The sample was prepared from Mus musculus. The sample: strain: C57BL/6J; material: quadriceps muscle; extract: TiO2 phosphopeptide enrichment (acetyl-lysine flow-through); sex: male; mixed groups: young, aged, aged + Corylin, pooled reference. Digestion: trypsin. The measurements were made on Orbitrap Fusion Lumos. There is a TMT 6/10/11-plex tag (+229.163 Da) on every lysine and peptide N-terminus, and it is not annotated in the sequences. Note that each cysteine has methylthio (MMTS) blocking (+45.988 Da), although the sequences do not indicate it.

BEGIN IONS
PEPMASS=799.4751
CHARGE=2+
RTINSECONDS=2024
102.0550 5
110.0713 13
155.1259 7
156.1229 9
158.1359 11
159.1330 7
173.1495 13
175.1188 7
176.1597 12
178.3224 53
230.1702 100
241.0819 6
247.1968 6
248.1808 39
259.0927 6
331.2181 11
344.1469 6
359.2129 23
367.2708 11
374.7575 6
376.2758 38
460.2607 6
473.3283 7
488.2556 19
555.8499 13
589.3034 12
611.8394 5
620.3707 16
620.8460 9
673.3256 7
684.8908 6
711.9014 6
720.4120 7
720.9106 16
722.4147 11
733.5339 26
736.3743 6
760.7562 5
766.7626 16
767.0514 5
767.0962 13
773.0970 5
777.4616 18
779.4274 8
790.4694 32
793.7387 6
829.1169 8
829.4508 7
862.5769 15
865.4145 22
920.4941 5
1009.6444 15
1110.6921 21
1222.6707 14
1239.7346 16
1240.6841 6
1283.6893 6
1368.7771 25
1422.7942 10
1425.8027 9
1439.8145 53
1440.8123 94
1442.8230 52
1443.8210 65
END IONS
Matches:
  EETFEKK (99%)
Modifications: only the fixed ones
Molecular formula: C64[13C]12H123N12[15N]3O21
Monoisotopic mass: 1596.9332 Da
Share of listed intensity explained: 37%
Protein match: Myomesin-1 (Myom1, Q62234)
Residues: 214-220
Species: Mus musculus
Measured neutral mass: 1596.936 Da
Residues the ladder does not order: none
Interpreted peaks: imm(E) = 102.0550, cleaved tag = 230.1702, a1 = 331.2181, b1 = 359.2129, y1 = 376.2758, a2 = 460.2607, b2 = 488.2556, y5(2+) = 555.8499, b3 = 589.3034, b6(2+) = 611.8394, y6(2+) = 620.3707, y2 = 733.5339, b4 = 736.3743, parent-18(2+) = 790.4694, y3 = 862.5769, b5 = 865.4145, y4 = 1009.6444, y5 = 1110.6921, b6 = 1222.6707, y6 = 1239.7346